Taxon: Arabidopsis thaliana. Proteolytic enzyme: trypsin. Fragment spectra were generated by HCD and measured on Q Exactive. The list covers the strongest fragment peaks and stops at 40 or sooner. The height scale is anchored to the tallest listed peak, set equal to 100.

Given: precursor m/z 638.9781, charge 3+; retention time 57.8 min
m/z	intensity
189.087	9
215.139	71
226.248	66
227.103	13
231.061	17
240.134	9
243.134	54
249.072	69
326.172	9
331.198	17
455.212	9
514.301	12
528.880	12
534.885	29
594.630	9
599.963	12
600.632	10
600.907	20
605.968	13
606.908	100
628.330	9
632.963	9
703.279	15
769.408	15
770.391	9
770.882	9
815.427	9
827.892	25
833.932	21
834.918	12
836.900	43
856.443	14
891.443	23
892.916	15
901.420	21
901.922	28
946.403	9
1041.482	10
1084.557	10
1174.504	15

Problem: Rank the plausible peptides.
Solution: LEEQKIDLDKPEVEDD - 99%

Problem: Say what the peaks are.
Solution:
  215.139 a2
  227.103 int(PE)
  231.061 y2-18
  243.134 b2
  249.072 y2
  326.172 int(PEV)
  455.212 int(PEVE)
  628.330 b5
  703.279 y6
  769.408 b13^2+
  827.892 y14-18^2+
  833.932 b14^2+
  836.900 y14^2+
  856.443 b7
  891.443 b15^2+
  892.916 y15-17^2+
  901.420 y15^2+
  901.922 y15^2+ iso1
  946.403 y8
  1041.482 y9-18
  1084.557 b9
  1174.504 y10

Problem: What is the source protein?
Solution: Nascent polypeptide-associated complex subunit alpha-like protein 1 (At3g12390, Q9LHG9), residues 13 to 28 (other genes whose proteins hold it: 2).